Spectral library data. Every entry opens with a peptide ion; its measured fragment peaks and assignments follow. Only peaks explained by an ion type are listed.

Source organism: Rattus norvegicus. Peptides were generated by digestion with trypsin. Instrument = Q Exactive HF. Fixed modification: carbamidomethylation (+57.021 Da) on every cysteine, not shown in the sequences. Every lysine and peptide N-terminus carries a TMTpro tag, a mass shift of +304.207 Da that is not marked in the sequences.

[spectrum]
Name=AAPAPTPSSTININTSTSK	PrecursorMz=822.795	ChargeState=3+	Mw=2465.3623
mass | Int. | Ion
185.0920 | 7 | internal PS
228.1343 | 7 | internal IN
376.2516 | 13 | b1+
447.2887 | 33 | b2+
451.3200 | 20 | y1+
538.3522 | 24 | y2+
587.3840 | 7 | a4+
600.2993 | 9 | internal PSSTIN
615.3787 | 81 | b4+
639.4000 | 22 | y3+
726.4323 | 30 | y4+
785.4850 | 8 | a6+
795.4688 | 11 | b6-H2O+
813.4796 | 100 | b6+
827.4802 | 20 | y5+
924.4976 | 10 | y6-NH3+
941.5231 | 38 | y6+
979.5534 | 6 | b8-H2O+
997.5645 | 12 | b8+
1054.6072 | 9 | y7+
1151.6260 | 6 | y8-NH3+
1168.6486 | 19 | y8+
1185.6447 | 6 | b10+
1525.8556 | 9 | b13+
Certainty: 99%

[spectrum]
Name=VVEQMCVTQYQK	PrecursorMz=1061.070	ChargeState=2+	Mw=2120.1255
mass | Int. | Ion
305.2145 | 38 | tag ion
376.2881 | 31 | a1+
404.2830 | 100 | b1+
451.3201 | 63 | y1+
503.3513 | 50 | b2+
579.3788 | 40 | y2+
632.3942 | 46 | b3+
742.4424 | 62 | y3+
760.4527 | 54 | b4+
870.4997 | 32 | y4+
891.4931 | 40 | b5+
971.5484 | 62 | y5+
1051.5243 | 54 | b6+
1070.6147 | 19 | y6+
1230.6459 | 29 | y7+
Certainty: 99%

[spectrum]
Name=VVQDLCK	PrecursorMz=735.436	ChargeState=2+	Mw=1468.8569
mass | Int. | Ion
305.2142 | 14 | tag ion
376.2877 | 13 | a1+
404.2826 | 33 | b1+
451.3197 | 14 | y1+
503.3510 | 17 | b2+
611.3503 | 16 | y2+
631.4101 | 9 | b3+
724.4338 | 25 | y3+
726.9227 | 2 | prec-NH3++
746.4366 | 32 | b4+
839.4611 | 14 | y4+
859.5202 | 13 | b5+
950.4933 | 4 | y5-NH3+
967.5201 | 14 | y5+
991.5575 | 3 | a6+
1019.5510 | 8 | b6+
1066.5887 | 23 | y6+
1469.8641 | 100 | prec+
Certainty: 90%
Close rivals: VVQDICK, 10%

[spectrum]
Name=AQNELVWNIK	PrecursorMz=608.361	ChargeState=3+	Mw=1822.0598
mass | Int. | Ion
159.0916 | 43 | immonium W
226.0822 | 4 | internal NE-H2O
244.0927 | 5 | internal NE
301.1295 | 6 | internal WN
305.2143 | 7 | tag ion
376.2515 | 13 | b1+
451.3198 | 58 | y1+
504.3094 | 20 | b2+
564.4038 | 25 | y2+
618.3524 | 30 | b3+
661.4201 | 7 | y3-NH3+
678.4471 | 28 | y3+
730.3682 | 7 | b4-NH3+
747.3956 | 100 | b4+
843.4507 | 3 | b5-NH3+
847.5001 | 10 | y4-NH3+
860.4792 | 59 | b5+
864.5258 | 17 | y4+
931.5518 | 4 | a6+
959.5478 | 33 | b6+
963.5953 | 3 | y5+
1145.6277 | 5 | b7+
Certainty: 99%

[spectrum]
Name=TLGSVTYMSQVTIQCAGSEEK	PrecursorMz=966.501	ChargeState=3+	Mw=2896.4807
mass | Int. | Ion
136.0757 | 45 | immonium Y
216.0979 | 13 | internal SQ
289.0967 | 7 | internal QC
305.2146 | 8 | tag ion
406.2624 | 8 | b1+
451.3201 | 52 | y1+
519.3466 | 8 | b2+
576.3682 | 7 | b3+
580.3627 | 33 | y2+
663.3998 | 20 | b4+
709.4055 | 23 | y3+
744.4580 | 12 | b5-H2O+
762.4679 | 48 | b5+
796.4376 | 26 | y4+
845.5057 | 92 | b6-H2O+
853.4586 | 69 | y5+
863.5159 | 94 | b6+
924.4961 | 42 | y6+
998.5845 | 7 | a7+
1008.5690 | 100 | b7-H2O+
1026.5797 | 76 | b7+
1066.5131 | 9 | y7-H2O+
1084.5270 | 52 | y7+
1157.6202 | 72 | b8+
1194.5742 | 13 | y8-H2O+
1195.5605 | 23 | y8-NH3+
1212.5854 | 39 | y8+
1226.6425 | 18 | b9-H2O+
1244.6530 | 41 | b9+
1325.6667 | 12 | y9+
1354.7000 | 16 | b10-H2O+
1372.7109 | 22 | b10+
1426.7156 | 23 | y10+
1471.7802 | 33 | b11+
1554.8181 | 15 | b12-H2O+
1572.8270 | 17 | b12+
Certainty: 99%

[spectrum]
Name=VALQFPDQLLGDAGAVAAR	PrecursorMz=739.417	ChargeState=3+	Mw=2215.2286
mass | Int. | Ion
120.0807 | 38 | immonium F
175.1188 | 9 | y1+
213.0869 | 13 | internal PD
317.1930 | 5 | y3+
341.1454 | 42 | internal PDQ
376.2878 | 4 | a1+
404.2827 | 17 | b1+
416.2618 | 4 | y4+
454.2296 | 8 | internal PDQL
475.3196 | 32 | b2+
488.2138 | 6 | internal QFPD
544.3199 | 14 | y6+
588.4036 | 39 | b3+
615.3569 | 41 | y7+
688.4677 | 7 | a4+
716.4624 | 100 | b4+
730.3837 | 14 | y8+
787.4050 | 89 | y9+
835.5356 | 12 | a5+
846.5043 | 4 | b5-NH3+
863.5303 | 85 | b5+
900.4889 | 68 | y10+
1013.5733 | 21 | y11+
1075.6113 | 8 | b7+
1124.6061 | 8 | y12-NH3+
1141.6324 | 9 | y12+
1203.6700 | 6 | b8+
1256.6598 | 9 | y13+
1316.7534 | 13 | b9+
1353.7120 | 23 | y14+
1500.7784 | 3 | y15+
Certainty: 99%